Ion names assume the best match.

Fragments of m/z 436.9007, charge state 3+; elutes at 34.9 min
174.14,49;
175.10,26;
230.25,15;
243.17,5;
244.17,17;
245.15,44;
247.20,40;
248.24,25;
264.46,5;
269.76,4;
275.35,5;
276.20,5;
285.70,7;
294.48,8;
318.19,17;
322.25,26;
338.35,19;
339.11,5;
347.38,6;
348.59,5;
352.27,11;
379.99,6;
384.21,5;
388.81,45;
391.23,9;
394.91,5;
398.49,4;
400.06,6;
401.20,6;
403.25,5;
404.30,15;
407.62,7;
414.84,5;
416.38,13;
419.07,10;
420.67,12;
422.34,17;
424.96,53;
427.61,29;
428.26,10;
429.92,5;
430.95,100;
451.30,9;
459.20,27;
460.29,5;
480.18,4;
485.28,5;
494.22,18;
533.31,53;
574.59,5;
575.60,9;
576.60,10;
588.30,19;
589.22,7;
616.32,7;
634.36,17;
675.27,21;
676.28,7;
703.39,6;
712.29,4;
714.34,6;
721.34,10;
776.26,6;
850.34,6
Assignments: y1 = 175.10, y2 = 322.25, y3 = 459.20, y3++ = 230.25, y4 = 588.30, y5 = 675.27, y5++ = 338.35, y6 = 776.26, y6++ = 388.81, b1 = 404.30, b2 = 533.31, b3 = 634.36, b4 = 721.34, b5 = 850.34, b6++ = 494.22, b3-H2O = 616.32, b4-H2O = 703.39, b4-H2O++ = 352.27, b6-H2O++ = 485.28, parent-H2O+++ = 430.95, y3 isotope = 460.29, y4 isotope = 589.22, y5 isotope = 676.28
Potential peptides:
1. (+304.21)-VETSEHFR (prob. 0.99)
PTMs: a TMTpro tag on the N-terminus
Error: +0.6 ppm
Backbone bonds with an ion: 7 of 7
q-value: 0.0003
Taxon: Homo sapiens
Neutral mass: 1307.680 Da
Order not shown by the fragments: none

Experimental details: Sample source (organism): Homo sapiens. Conditions of this sample: strain: neuroblastoma cell line expressing inducible ALK-BirA*; material: cells; extract: streptavidin pull-down of biotinylated proteins. The sample was digested using trypsin. Precursors were fragmented using CID; instrument: Orbitrap Fusion Lumos. MS2 resolution: low (0.5 m/z tolerance).